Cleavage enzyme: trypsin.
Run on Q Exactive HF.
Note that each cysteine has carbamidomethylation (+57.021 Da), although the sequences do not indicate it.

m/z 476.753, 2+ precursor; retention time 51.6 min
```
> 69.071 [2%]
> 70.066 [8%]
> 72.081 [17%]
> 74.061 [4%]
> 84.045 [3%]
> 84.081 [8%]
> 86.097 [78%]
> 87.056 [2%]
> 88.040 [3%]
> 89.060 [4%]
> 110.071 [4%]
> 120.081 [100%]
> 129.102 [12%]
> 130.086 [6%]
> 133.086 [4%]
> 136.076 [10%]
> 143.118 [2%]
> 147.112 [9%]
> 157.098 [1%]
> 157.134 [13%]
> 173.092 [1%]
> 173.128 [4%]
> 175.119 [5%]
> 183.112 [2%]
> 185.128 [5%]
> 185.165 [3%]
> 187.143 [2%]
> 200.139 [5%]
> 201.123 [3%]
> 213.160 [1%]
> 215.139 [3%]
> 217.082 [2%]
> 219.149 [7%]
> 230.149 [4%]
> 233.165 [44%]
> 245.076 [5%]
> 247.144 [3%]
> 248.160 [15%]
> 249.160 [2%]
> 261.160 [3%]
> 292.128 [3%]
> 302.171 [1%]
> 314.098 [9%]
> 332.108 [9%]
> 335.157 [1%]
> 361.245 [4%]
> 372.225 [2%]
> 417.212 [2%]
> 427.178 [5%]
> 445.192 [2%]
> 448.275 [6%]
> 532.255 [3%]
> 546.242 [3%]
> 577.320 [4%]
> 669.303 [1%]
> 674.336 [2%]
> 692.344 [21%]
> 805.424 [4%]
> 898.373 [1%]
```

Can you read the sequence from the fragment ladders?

Since the precursor at m/z 476.753 has charge 2+, its neutral mass is 951.491 Da.

Start at 19.018 (water plus a proton) and follow the y series from the C-terminus:
y1 147.112: +128.094 = K
y2 248.160: +101.048 = T
y3 361.245: +113.085 = L/I
y4 448.275: +87.030 = S
y5 577.320: +129.045 = E
y6 692.344: +115.024 = D
y7 805.424: +113.080 = L/I
From the last y ion to the whole peptide (MH+): 147.07 = F

With a calculated mass of 951.491 Da, FIDESLTK is the matched peptide. Note that the steps do not separate L from I.

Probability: 99%
Identified fragments: [(120.081, "imm F"), (86.097, "imm L/I"), (233.165, "a2"), (692.344, "y6"), (248.160, "y2"), (129.102, "y1-H2O"), (314.098, "internal-DES-H2O"), (147.112, "y1"), (332.108, "internal-DES"), (84.081, "imm K-NH3"), (448.275, "y4"), (130.086, "y1-NH3"), (245.076, "internal-DE"), (577.320, "y5"), (74.061, "imm T"), (230.149, "y2-H2O"), (805.424, "y7"), (173.128, "internal-SL-CO"), (361.245, "y3"), (201.123, "internal-SL"), (88.040, "imm D"), (84.045, "imm E-H2O"), (261.160, "b2"), (215.139, "internal-LT"), (249.160, "y2 iso1"), (187.143, "internal-LT-CO"), (674.336, "y6-H2O"), (445.192, "internal-IDES"), (183.112, "internal-SL-H2O"), (217.082, "internal-ES"), (302.171, "internal-SLT")]